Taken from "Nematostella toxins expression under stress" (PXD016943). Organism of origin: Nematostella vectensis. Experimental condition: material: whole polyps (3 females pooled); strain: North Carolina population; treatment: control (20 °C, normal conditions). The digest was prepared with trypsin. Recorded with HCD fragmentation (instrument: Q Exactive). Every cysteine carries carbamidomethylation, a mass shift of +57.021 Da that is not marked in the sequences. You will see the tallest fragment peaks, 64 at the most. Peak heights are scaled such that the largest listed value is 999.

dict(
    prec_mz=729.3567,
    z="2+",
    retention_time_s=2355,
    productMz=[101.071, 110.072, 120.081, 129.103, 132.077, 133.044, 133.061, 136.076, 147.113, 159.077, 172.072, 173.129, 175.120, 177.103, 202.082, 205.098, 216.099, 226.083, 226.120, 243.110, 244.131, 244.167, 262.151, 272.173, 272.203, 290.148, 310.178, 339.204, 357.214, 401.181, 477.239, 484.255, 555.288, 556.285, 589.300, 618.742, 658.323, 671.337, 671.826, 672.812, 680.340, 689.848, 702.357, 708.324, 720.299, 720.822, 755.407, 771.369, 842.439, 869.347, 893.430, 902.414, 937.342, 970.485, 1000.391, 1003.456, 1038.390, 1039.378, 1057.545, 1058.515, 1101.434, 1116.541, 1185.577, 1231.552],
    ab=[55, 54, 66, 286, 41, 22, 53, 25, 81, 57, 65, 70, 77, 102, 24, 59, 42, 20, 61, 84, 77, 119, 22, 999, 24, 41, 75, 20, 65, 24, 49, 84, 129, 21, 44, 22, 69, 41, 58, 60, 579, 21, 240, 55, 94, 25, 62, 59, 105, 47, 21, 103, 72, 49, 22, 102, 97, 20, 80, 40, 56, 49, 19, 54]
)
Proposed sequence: SANQSQSSIAPDPR
Conf.: 99%
Chemical formula: C58H96N20O24
Mass error: +5.6 ppm
Explained intensity: 33%
Backbone bonds with an ion: 10 of 13
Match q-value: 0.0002
Source protein: Peroxin-19 (NEMVEDRAFT_v1g243581, A7S8I7)
Protein positions: 38-51
Taxon: Nematostella vectensis
Neutral mass: 1456.699 Da
Stretches of unproven order: S1-A2, S8-I9, P11-D12
Peak assignments: 175.12 -> y1+, 272.17 -> y2+, 484.26 -> y4+, 555.29 -> y5+, 755.41 -> y7+, 842.44 -> y8+, 970.49 -> y9+, 1057.55 -> y10+, 1185.58 -> y11+, 159.08 -> b2+, 401.18 -> b4+, 477.24 -> y9-NH3++, 101.07 -> immonium Q